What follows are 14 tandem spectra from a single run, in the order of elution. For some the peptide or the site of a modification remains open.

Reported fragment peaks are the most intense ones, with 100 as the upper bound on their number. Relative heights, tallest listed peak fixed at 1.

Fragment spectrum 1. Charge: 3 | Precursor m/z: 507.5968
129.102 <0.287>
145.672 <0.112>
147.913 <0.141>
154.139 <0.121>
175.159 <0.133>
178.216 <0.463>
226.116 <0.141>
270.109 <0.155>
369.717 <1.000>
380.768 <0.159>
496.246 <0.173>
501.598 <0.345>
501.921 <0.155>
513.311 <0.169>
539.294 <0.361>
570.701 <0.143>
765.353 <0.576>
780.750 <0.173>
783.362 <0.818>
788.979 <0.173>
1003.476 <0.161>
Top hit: EDIRPGDPQHTKK (uncertain, 60%)
Annotation:
ion	m/z
y1-H2O+	129.102
int(PQ)	226.116
int(PGD)	270.109
y6++	369.717
b4-H2O+	496.246
p-H2O+++	501.598
p-NH3+++	501.921
y4+	513.311
b7-H2O+	765.353
b7+	783.362

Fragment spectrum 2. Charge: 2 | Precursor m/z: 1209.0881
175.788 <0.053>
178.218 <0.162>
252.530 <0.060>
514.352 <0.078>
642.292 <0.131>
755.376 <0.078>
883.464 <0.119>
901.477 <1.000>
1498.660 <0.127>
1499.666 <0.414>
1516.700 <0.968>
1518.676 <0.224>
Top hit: [Gln->pyro-Glu]-QPHRPIERADAM[Oxidation]DTSDRPGLR (uncertain, 60%)
Annotation:
ion	m/z
y8-H2O+	883.464
y8+	901.477
b13-H2O+	1498.660
b13-NH3+	1499.666
b13+	1516.700

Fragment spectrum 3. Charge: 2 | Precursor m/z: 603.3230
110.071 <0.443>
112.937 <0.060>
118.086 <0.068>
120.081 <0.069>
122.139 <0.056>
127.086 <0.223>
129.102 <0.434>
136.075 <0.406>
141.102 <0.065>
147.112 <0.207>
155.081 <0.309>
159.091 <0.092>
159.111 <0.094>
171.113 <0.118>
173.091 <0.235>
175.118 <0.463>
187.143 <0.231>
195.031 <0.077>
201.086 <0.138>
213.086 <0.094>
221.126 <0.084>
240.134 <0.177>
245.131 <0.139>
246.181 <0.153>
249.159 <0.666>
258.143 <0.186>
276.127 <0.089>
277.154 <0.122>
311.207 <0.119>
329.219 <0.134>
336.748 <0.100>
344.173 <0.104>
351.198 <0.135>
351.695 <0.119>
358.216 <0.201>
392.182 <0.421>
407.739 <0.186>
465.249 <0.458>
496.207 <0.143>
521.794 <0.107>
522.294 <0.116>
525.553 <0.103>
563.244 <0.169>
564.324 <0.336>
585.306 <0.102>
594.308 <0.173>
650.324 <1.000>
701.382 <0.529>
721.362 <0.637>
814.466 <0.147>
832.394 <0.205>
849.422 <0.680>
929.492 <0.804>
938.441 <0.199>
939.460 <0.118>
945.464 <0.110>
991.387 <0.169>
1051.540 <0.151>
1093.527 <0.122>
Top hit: YIDIHFNKR (secure, 99%)
Calculated monoisotopic mass: 1204.6353 Da
Organism: Homo sapiens
Annotation:
ion	m/z
Imm-H	110.071
Imm-F	120.081
Imm-Y	136.075
y1+	175.118
a2+	249.159
b2+	277.154
y5++	351.198
b3+	392.182
y6++	407.739
y7++	465.249
y8++	521.794
y8++ M+1	522.294
y4+	564.324
y5+	701.382
y6+	814.466
y7+	929.492

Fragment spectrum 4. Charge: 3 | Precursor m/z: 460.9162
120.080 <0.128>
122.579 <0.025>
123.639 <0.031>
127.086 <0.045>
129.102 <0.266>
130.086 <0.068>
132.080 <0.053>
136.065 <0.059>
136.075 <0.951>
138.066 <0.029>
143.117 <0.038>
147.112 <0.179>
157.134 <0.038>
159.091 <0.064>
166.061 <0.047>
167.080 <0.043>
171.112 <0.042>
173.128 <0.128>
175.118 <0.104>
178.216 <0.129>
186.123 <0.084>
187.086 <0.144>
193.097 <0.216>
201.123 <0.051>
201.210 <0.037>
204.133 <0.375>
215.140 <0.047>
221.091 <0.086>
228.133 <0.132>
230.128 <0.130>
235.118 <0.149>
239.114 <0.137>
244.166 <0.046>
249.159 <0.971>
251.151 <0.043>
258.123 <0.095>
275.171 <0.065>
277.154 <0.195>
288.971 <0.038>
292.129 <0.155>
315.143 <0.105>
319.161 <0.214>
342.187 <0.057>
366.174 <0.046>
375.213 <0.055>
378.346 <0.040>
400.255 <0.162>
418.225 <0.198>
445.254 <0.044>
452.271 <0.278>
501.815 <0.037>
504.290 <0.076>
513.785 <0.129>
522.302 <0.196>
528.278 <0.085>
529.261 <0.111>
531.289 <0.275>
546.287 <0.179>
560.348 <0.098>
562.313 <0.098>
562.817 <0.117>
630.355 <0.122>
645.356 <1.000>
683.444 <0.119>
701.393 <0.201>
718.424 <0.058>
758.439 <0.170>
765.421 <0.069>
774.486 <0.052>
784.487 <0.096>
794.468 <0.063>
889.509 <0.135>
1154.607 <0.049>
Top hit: AWPHDTIGSLKR (probable, 90%)
Calculated monoisotopic mass: 1379.7310 Da
Organism: Homo sapiens
Annotation:
ion	m/z
Imm-W	159.091
y1+	175.118
a2+	230.128
b2+	258.123
y10+++	375.213
y8++	445.254
y9++	513.785
y5+	560.348
y10++	562.313
y10++ M+1	562.817
y7+	774.486
y8+	889.509
Likely also present: YIVQVDGK (2+, m/z 461.25): y1+ 147.112, y2+ 204.133, b2+ 277.154, y3+ 319.161, y5+ 546.287, y6+ 645.356, y7+ 758.439

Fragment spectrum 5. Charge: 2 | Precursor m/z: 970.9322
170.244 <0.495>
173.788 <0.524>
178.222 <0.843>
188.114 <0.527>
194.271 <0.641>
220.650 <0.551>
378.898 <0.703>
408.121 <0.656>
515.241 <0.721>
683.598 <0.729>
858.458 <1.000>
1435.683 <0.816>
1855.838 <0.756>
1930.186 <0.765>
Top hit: SSDSEEAFETPESTTPVK (uncertain, 60%)
Annotation:
ion	m/z
y8+	858.458
y13+	1435.683

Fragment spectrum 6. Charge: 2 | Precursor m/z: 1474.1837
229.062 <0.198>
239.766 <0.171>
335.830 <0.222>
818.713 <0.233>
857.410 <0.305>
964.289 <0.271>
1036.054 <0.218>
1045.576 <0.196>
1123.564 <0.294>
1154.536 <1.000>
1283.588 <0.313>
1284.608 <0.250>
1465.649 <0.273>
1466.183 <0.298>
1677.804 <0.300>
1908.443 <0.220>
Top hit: QEQAGQLPTGGGPSQEVEPAEGPEEAAAGR (uncertain, 60%)
Annotation:
ion	m/z
y9+	857.410
y12+	1154.536
y13+	1283.588
p-NH3++	1465.649

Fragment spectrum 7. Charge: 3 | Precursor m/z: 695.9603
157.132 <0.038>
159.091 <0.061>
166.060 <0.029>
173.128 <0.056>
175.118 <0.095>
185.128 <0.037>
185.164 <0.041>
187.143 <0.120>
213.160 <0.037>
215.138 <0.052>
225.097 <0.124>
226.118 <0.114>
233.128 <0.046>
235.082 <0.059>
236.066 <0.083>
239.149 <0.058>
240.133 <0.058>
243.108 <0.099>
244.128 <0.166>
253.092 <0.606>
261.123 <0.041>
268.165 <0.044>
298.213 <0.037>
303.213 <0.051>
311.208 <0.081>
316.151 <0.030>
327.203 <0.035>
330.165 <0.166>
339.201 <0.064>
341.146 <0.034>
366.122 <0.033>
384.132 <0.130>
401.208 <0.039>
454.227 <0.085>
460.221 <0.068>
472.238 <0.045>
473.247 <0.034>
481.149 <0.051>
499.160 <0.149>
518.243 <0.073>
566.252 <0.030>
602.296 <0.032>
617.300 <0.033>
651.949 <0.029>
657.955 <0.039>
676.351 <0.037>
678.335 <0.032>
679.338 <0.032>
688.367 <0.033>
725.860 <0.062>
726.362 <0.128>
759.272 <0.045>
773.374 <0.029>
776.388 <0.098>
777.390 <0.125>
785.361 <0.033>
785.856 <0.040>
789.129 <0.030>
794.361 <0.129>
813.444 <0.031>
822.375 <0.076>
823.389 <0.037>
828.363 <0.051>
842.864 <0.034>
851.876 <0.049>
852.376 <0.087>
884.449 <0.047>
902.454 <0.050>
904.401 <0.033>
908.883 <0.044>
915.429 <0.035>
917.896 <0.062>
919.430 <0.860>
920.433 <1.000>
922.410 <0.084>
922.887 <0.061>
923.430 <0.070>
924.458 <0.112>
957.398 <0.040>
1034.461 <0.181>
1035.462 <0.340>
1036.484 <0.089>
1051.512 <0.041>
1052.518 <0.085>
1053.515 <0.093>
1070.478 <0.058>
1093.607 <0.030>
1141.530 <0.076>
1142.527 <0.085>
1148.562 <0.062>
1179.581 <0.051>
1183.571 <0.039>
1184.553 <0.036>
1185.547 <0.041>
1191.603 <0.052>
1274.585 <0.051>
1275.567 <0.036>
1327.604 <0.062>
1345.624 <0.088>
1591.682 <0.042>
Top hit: DHMDPYWALENRDEAHS (secure, 99%)
Calculated monoisotopic mass: 2084.8647 Da
Organism: Homo sapiens
Annotation:
ion	m/z
Imm-W	159.091
a2+	225.097
b2-H2O+	235.082
y2+	243.108
b2+	253.092
b3-H2O+	366.122
b3+	384.132
b4-H2O+	481.149
b4+	499.160
b6+	759.272
y13-H2O++	785.361
y13-NH3++	785.856
y13++	794.361
y7+	828.363
y14-H2O++	842.864
y14++	851.876
y14++ M+1	852.376
y15-NH3++	908.883
y8+	957.398
y9+	1070.478
y10+	1141.530
y10+ M+1	1142.527
y11+	1327.604

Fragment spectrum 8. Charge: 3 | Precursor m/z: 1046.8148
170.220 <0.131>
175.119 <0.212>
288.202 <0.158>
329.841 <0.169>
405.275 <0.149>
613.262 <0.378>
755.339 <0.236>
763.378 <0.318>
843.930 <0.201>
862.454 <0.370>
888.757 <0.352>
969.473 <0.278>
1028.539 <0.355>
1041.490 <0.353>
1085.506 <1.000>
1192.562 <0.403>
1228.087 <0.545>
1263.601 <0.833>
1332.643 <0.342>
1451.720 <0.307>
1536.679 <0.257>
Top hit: STESAHAATLPPRGPEPSAQEQMEGMLC[Carbamidomethyl]R (uncertain, 60%)
Annotation:
ion	m/z
y1+	175.119
b6+	613.262
b8+	755.339
b10+	969.473
y19++	1085.506
y21++	1192.562
y22++	1228.087
y23++	1263.601
y13+	1536.679

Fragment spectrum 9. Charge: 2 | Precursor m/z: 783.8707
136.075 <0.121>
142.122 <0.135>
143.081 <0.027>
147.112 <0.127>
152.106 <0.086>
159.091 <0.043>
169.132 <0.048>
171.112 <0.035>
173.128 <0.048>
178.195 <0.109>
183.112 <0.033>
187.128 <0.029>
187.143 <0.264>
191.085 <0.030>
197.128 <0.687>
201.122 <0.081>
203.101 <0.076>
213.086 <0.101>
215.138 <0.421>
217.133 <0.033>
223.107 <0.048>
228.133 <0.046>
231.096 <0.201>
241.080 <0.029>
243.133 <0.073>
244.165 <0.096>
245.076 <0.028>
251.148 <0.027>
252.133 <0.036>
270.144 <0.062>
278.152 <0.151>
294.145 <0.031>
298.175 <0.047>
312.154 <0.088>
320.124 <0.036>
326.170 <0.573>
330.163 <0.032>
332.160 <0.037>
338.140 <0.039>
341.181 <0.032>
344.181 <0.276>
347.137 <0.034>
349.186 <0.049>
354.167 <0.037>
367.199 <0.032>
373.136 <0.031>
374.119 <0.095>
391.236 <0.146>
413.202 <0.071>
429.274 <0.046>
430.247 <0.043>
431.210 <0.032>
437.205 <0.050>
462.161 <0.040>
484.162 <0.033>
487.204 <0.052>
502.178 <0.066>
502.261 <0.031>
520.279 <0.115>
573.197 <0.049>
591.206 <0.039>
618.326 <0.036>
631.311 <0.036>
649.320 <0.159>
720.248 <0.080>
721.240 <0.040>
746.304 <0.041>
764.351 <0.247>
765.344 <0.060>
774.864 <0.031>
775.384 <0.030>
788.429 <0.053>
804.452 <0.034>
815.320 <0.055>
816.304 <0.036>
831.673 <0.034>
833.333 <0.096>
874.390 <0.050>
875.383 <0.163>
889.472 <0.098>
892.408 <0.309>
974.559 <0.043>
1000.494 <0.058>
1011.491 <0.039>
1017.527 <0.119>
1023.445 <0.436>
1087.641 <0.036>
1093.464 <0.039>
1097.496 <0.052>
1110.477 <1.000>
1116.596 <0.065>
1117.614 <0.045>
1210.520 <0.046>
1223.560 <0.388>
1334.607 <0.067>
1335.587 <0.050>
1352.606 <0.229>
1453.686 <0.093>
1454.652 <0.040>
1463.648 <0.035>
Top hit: LTELSMQDEELMK (secure, 99%)
Calculated monoisotopic mass: 1565.7317 Da
Organism: Homo sapiens
Annotation:
ion	m/z
y1+	147.112
a2+	187.143
b2-H2O+	197.128
int(TE-CO)	203.101
int(TE-H2O)	213.086
b2+	215.138
int(TE)	231.096
int(EL)	243.133
int(DE)	245.076
y2+	278.152
int(ELS-H2O)	312.154
b3-H2O+	326.170
int(ELS)	330.163
int(LSM)	332.160
b3+	344.181
int(SMQ)	347.137
int(QDE)	373.136
int(DEE)	374.119
y3+	391.236
int(TELS)	431.210
int(SMQD)	462.161
int(DEEL)	487.204
int(QDEE)	502.178
y4+	520.279
y5-H2O+	631.311
y5+	649.320
y6+	764.351
p-H2O++	774.864
y7-H2O+	874.390
y7-NH3+	875.383
y7+	892.408
y8+	1023.445
y9+	1110.477
y10+	1223.560
y11-NH3+	1335.587
y11+	1352.606
Likely also present: ISSYVQTGISTWPK (2+, m/z 783.91): b2+ 201.122, y2+ 244.165, y5+ 618.326, y7+ 788.429, y8+ 889.472, y9+ 1017.527, y10+ 1116.596

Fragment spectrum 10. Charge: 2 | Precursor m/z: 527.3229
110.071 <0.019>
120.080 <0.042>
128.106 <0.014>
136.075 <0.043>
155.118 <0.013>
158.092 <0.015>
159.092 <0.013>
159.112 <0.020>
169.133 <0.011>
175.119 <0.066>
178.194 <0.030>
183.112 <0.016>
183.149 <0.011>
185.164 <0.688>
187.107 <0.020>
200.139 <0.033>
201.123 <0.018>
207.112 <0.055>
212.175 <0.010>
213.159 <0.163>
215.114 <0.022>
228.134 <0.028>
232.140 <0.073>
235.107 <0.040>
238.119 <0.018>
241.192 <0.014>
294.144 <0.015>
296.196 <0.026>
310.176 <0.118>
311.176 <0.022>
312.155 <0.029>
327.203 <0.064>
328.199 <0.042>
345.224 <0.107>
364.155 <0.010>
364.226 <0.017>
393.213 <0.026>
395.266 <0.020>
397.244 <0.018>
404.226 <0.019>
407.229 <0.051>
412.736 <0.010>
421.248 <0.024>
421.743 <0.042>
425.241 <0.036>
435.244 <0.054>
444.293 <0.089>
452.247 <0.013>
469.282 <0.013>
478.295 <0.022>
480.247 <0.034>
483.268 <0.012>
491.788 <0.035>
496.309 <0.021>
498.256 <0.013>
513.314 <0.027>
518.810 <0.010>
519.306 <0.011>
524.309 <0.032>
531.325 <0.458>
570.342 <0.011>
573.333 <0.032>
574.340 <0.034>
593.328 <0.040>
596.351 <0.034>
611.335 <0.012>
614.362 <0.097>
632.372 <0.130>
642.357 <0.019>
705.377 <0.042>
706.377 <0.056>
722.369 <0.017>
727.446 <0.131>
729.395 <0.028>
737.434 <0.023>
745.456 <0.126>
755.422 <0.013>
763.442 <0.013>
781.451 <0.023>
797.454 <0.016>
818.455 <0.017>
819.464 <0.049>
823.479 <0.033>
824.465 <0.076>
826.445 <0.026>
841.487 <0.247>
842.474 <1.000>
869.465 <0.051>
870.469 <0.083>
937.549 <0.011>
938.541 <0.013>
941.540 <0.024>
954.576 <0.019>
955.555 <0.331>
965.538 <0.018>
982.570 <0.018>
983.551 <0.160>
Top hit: VLLQSHTKK (probable, 85%)
Calculated monoisotopic mass: 1052.6342 Da
Organism: Homo sapiens
Annotation:
ion	m/z
Imm-H	110.071
a2+	185.164
b2+	213.159
y7-NH3++	412.736
y7++	421.248
y8-NH3++	469.282
y4+	513.314
p-NH3++	518.810
p-NH3++ M+1	519.306
b5-NH3+	524.309
y7-H2O+	823.479
y7-NH3+	824.465
y7+	841.487
y8-NH3+	937.549
y8+	954.576

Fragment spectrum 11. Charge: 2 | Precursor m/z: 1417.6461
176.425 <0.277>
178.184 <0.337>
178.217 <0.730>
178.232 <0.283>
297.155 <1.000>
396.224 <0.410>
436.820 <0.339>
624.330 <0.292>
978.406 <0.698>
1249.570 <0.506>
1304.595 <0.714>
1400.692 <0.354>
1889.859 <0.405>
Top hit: LDPAQVYASGPNAWDTAVHDASEEYK (uncertain, 60%)
Annotation:
ion	m/z
int(PAQ)	297.155
int(PAQV)	396.224
b6+	624.330
y8+	978.406
y11+	1249.570
y17+	1889.859

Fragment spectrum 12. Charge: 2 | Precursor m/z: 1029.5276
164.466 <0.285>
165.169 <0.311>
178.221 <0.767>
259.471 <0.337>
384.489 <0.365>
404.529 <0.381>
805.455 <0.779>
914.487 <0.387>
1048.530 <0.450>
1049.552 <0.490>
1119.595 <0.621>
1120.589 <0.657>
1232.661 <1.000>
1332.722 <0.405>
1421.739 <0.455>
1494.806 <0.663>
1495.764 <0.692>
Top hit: FTESVYVLANEPSVALYR (probable, 90%)
Calculated monoisotopic mass: 2057.0470 Da
Organism: Homo sapiens
Annotation:
ion	m/z
y7+	805.455
y9+	1048.530
y10+	1119.595
y10+ M+1	1120.589
y11+	1232.661
y13+	1494.806

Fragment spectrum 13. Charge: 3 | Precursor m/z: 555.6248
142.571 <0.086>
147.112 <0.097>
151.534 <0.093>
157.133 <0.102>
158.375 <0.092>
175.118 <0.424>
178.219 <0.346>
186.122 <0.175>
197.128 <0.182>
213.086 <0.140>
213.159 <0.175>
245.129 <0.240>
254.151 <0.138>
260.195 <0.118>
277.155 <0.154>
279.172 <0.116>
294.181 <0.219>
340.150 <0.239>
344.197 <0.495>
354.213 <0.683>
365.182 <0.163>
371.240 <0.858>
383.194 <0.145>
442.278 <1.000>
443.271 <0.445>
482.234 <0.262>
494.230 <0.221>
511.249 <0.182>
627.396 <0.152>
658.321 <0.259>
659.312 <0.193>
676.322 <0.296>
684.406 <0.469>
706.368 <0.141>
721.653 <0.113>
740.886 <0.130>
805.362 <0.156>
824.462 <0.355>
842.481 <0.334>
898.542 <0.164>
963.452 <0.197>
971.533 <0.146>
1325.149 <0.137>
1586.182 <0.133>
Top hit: QEGLTFFGTELAPVR (probable, 90%)
Calculated monoisotopic mass: 1663.8570 Da
Organism: Homo sapiens
Annotation:
ion	m/z
y1+	175.118
y3++	186.122
int(PV)	197.128
y3-NH3+	354.213
y3+	371.240
y4+	442.278
b5-H2O+	511.249
b6-H2O+	658.321
b6-NH3+	659.312
b6+	676.322
y6+	684.406
y8-H2O+	824.462
y8+	842.481
b9-H2O+	963.452
y9-H2O+	971.533

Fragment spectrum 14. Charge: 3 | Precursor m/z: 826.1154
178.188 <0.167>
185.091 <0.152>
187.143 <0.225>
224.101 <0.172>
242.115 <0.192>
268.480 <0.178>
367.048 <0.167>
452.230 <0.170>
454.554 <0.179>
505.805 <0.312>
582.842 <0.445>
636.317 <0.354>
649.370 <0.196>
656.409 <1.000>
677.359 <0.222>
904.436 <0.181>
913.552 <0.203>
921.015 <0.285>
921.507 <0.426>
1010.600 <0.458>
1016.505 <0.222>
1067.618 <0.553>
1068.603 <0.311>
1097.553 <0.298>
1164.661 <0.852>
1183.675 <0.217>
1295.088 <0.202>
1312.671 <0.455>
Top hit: APSPPWPPQGPLSPGPGSLPLSIAR (probable, 90%)
Calculated monoisotopic mass: 2475.3274 Da
Organism: Homo sapiens
Annotation:
ion	m/z
int(PS)	185.091
int(SPG)	242.115
y10++	505.805
y12++	582.842
b6+	636.317
y6+	656.409
y9+	913.552
y19++	921.015
y10+	1010.600
y11+	1067.618
y12+	1164.661
b13+	1312.671

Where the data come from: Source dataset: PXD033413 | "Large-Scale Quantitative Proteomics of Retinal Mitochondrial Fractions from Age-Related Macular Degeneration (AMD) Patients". Material from Homo sapiens was analysed. Label-free quantitative proteomics of organelle (mitochondria)-enriched fractions of retinal pigment epithelium from human donor eyes, comparing donors without AMD (Minnesota Grading System stage 1) with donors with early AMD (stage 2). The aim is to find dysregulation of the RPE mitochondrial proteome during the transition from healthy aging to early AMD. Recorded for this sample: material: retinal pigment epithelium, organelle-enriched fraction; clinical group: no AMD (Minnesota Grading System stage 1). Protein cleavage by trypsin. The peptides were measured on Orbitrap Fusion Lumos.